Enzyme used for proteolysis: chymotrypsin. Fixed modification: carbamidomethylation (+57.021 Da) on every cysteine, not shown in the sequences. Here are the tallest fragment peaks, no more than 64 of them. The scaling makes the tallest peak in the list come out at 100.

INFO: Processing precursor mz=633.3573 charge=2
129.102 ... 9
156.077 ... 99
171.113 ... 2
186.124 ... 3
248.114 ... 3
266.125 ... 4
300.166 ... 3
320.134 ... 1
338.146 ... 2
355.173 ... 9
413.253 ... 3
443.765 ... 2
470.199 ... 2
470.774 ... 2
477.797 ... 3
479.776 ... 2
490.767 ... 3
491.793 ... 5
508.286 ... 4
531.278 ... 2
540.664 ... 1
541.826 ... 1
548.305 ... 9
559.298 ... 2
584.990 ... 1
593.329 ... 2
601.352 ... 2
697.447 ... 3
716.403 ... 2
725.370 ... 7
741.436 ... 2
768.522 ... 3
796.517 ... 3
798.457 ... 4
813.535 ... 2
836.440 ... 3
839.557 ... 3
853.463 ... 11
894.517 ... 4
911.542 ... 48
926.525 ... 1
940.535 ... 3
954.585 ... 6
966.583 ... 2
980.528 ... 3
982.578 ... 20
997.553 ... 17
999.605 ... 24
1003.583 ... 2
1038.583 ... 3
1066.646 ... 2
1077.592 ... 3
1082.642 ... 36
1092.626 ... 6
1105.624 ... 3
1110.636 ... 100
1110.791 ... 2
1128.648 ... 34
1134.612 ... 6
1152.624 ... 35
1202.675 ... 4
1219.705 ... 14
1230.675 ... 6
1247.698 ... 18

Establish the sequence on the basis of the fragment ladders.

Precursor at m/z 633.3573 and 2+, hence neutral mass 1264.700 Da.

Here is the y series, read from the C-terminus and starting from water plus a proton (19.018):
y1 156.077: +137.059 = H
y3 355.173: +199.096 = a gap, perhaps A + Q
y4 470.199: +115.026 = D
y6 725.370: +255.171 = a gap, perhaps R + V
y7 853.463: +128.093 = K
y9 1038.583: +185.120 = a gap, perhaps G + K
y? 1152.624: +114.041 = tentatively N, or G + G
Final y -> MH+: 113.08 = L/I

b ions, from the N-terminus, starting at a proton (1.007):
b2 171.113: +170.106 = a gap, perhaps A + V, or G + L/I
b? 413.253: +242.140 = a gap, perhaps E + L/I, or K + N
b? 697.447: +284.194 = a gap, perhaps K + R
b? 796.517: +99.070 = V
b? 911.542: +115.025 = D
b? 982.578: +71.036 = A
b? 1110.636: +128.058 = Q
Spacing between the final b ion and MH+ minus water: 137.06 = H

From b 171.113, y 1152.624 and the neutral mass: 57.02 = G
From b 171.113, y 1038.583 and the neutral mass: 57.02 = G
From b 697.447, y 725.370 and the neutral mass: 156.10 = R

What the steps support is LGG(185.120 Da)KRVDAQH; they leave the rest open. Each L may be isoleucine.

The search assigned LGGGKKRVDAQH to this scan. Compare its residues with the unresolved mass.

The gap of 185.120 is GK, calculated 185.116.
Total: 1264.700 Da calculated, 1264.700 Da from the precursor.

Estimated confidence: near certain
Peak annotations:
ion	m/z
y1	156.077
b2	171.113
int. GK	186.124
y2-H2O	266.125
int. GGGK	300.166
y3-NH3	338.146
y3	355.173
b5	413.253
y4	470.199
b10++	491.793
y10++	548.305
b7	697.447
y6	725.370
a8	768.522
b8	796.517
y7-NH3	836.440
y7	853.463
b9-NH3	894.517
b9	911.542
a10	954.585
b10	982.578
y9	1038.583
y10-H2O	1077.592
a11	1082.642
b11-H2O	1092.626
b11	1110.636
y11-H2O	1134.612
y11	1152.624